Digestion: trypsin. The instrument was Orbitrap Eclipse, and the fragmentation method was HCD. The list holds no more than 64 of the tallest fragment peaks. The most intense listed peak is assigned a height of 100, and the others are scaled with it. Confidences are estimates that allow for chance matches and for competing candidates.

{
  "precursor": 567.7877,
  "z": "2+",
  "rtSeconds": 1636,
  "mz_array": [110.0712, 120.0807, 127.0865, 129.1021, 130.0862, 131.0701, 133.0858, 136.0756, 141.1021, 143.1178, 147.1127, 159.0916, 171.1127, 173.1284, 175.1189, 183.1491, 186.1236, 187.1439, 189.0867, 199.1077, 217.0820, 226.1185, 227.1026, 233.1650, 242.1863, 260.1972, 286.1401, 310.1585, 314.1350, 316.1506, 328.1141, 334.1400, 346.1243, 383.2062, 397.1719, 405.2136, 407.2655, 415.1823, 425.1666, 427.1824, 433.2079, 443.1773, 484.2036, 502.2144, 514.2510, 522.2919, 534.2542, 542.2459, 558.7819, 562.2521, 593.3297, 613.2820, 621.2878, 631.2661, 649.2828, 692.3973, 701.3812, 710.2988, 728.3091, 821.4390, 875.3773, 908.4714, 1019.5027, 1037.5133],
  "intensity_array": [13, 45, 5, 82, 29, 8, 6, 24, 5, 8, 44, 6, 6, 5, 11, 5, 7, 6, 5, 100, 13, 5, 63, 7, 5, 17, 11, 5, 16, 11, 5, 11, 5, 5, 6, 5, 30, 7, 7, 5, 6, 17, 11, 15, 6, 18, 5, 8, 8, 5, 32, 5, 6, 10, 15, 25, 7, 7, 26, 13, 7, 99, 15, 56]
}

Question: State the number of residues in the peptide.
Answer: 10 residues long.

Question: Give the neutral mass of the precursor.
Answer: That works out to 1133.561 Da: (m/z − 1.00728) × 2.

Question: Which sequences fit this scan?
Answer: {"PESEVADFIK": "almost certain"}

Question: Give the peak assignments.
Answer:
* 120.08 = Imm-F
* 129.10 = y1-H2O
* 130.09 = y1-NH3
* 143.12 = VA-CO internal
* 147.11 = y1
* 171.11 = VA internal
* 189.09 = ES-CO internal
* 199.11 = a2
* 217.08 = ES internal
* 227.10 = b2
* 242.19 = y2-H2O
* 260.20 = y2
* 286.14 = a3
* 314.14 = b3
* 316.15 = SEV internal
* 328.11 = ESE-H2O internal
* 334.14 = ADF internal
* 346.12 = ESE internal
* 407.27 = y3
* 415.18 = a4
* 425.17 = b4-H2O
* 433.21 = VADF internal
* 443.18 = b4
* 514.25 = a5
* 522.29 = y4
* 542.25 = b5
* 558.78 = precursor-H2O(2+)
* 593.33 = y5
* 613.28 = b6
* 692.40 = y6
* 710.30 = b7-H2O
* 728.31 = b7
* 821.44 = y7
* 875.38 = b8
* 908.47 = y8
* 1019.50 = y9-H2O
* 1037.51 = y9

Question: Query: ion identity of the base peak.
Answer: At m/z 199.1077 the ion is a2, which denotes the first 2 residues (PE), charge 1+, minus CO.

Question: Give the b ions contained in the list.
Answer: b2, b3, b4, b5, b6, b7 and b8.

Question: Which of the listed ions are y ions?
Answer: y1, y2, y3, y4, y5, y6, y7, y8 and y9.

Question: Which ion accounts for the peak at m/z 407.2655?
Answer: Peak m/z 407.2655 -> y3: the last 3 residues (FIK), charge 1+.